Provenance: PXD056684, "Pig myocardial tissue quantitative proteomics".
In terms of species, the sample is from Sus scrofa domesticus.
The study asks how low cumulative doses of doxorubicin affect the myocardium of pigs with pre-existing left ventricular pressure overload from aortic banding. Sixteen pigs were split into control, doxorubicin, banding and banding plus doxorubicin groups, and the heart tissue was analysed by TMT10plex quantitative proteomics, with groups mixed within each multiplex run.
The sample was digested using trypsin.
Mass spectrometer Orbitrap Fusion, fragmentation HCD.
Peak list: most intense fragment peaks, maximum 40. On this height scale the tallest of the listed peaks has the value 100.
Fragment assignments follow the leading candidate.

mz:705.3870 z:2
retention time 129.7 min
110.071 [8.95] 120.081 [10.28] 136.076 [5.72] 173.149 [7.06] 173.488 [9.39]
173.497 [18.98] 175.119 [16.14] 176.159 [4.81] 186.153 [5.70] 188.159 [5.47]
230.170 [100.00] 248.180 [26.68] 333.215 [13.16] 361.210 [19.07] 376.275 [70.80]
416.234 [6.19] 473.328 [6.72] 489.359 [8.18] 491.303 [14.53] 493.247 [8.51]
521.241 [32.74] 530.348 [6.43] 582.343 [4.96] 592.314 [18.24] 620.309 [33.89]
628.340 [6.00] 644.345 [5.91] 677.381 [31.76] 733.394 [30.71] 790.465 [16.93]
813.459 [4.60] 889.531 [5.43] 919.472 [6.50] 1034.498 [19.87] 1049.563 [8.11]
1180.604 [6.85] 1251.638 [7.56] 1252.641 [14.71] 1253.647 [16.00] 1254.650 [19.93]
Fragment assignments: tag ion = 230.170, a1 = 333.215, b1 = 361.210, y1 = 376.275, y2 = 491.303, a2 = 493.247, b2 = 521.241, a3 = 592.314, b3 = 620.309, y3 = 677.381, b4 = 733.394, y4 = 790.465, y5 = 889.531, b5 = 919.472, b6 = 1034.498, y6 = 1049.563
Matches:
- [TMT6plex]-MC[Carbamidomethyl]VIWDK[TMT6plex], firm, 99%
PTMs: a TMT 6/10/11-plex tag on the N-terminus, carbamidomethylation on C2 and a TMT 6/10/11-plex tag on K7
Monoisotopic mass: 1408.7613 Da
Matched intensity: 65%
Bonds covered: 6 of 6
Observed mass: 1408.759 Da